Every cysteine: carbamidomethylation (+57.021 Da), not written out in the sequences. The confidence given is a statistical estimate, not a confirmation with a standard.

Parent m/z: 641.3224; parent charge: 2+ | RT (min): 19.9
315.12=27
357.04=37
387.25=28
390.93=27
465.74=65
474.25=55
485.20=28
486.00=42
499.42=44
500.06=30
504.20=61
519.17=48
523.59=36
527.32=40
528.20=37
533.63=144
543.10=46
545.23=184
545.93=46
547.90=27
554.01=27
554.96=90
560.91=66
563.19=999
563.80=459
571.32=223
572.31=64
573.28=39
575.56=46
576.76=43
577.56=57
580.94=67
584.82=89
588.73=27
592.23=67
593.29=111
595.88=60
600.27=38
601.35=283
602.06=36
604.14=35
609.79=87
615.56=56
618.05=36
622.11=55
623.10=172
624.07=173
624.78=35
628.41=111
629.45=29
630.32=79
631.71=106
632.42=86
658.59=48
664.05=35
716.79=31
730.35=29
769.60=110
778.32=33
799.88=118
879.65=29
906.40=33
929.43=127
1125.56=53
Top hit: GVPVCHQTQQK
Match confidence: 99%
Alternative assignments: n/a
Molecular formula: C53H88N18O17S
Precursor mass error: +0.5 ppm
Cleavages seen: 5 of 10
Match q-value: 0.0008
Protein match: Loricrin (Loricrin, P18165)
Position in protein: 468-478
Organism: Mus musculus
Measured neutral mass: 1280.630 Da
Order not shown by the fragments: G1-V2, P3-V4, H6-Q7, Q9-K11
Matched peaks:
563.19 y9²⁺
769.60 y6
778.32 b7
879.65 b8
929.43 y7
1125.56 y9

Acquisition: This sample is of Mus musculus origin. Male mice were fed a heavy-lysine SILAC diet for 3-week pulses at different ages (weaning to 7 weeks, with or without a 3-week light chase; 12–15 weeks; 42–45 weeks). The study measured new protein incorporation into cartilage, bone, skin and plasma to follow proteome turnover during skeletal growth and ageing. The digesting enzyme was trypsin. Fragmentation method: CID. Fragment m/z values are accurate only to about 0.5.